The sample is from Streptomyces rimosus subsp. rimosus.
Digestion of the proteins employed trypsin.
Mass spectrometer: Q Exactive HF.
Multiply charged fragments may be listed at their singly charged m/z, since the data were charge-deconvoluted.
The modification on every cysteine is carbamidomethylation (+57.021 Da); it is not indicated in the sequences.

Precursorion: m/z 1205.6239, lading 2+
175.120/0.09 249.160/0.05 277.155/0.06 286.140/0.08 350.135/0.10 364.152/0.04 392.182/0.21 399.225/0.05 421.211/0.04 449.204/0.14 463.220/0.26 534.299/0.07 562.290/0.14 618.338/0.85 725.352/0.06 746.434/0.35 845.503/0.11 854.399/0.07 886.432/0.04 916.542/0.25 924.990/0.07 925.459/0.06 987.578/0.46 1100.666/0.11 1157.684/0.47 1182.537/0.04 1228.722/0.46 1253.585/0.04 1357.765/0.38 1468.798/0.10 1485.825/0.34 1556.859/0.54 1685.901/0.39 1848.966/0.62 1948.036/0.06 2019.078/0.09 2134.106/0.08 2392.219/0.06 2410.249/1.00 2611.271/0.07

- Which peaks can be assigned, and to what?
  175.120 y1, 249.160 a2, 277.155 b2, 286.140 DAV internal, 350.135 YDA internal, 364.152 YEA internal, 392.182 b3, 449.204 YDAV internal, 463.220 b4, 562.290 b5, 618.338 y6, 725.352 b6, 746.434 y7, 845.503 y8, 854.399 b7, 916.542 y9, 924.990 y18++, 987.578 y10, 1100.666 y11, 1157.684 y12, 1182.537 b10, 1228.722 y13, 1253.585 b11, 1357.765 y14, 1468.798 y15-NH3, 1485.825 y15, 1556.859 y16, 1685.901 y17, 1848.966 y18, 1948.036 y19, 2019.078 y20, 2134.106 y21, 2410.249 precursor

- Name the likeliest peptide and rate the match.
  IYDAVYEAQEAGIAAVKPGAAFR
Confidence in the match: 0.99